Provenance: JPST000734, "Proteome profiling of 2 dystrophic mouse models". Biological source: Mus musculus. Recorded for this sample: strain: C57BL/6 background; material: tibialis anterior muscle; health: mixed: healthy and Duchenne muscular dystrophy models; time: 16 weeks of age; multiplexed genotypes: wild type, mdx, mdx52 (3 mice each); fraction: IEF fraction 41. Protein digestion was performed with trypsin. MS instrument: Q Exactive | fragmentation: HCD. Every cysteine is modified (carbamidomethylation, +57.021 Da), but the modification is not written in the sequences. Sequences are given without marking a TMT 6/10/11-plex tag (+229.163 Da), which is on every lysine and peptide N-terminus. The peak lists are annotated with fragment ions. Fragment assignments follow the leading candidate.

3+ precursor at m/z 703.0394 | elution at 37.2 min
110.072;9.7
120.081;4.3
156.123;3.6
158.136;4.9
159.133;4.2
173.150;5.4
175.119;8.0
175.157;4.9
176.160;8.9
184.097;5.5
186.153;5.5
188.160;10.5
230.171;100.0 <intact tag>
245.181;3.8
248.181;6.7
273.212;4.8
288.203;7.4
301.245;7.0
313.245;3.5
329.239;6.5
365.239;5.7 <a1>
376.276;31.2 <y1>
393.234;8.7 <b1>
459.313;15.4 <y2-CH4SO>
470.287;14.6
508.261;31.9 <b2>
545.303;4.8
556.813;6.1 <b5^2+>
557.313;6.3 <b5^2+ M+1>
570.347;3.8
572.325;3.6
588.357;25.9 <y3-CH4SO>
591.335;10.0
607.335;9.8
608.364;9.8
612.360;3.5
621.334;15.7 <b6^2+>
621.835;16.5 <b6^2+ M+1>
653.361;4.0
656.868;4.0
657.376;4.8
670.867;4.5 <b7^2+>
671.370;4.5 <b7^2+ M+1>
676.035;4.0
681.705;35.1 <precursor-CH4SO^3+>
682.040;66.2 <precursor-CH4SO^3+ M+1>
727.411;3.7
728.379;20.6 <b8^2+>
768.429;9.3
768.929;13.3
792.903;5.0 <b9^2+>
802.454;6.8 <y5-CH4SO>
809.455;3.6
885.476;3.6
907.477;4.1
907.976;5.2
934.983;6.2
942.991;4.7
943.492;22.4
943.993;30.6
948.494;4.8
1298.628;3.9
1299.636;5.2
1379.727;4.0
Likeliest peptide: YDGKW[Trp->Kynurenin]EVDEM[Oxidation]K, 0.90
Precursor mass error: +2.5 ppm
Explained intensity: 56%
Bonds covered: 8 of 10
From protein: Calnexin (Canx, P35564)
Residues: 101-111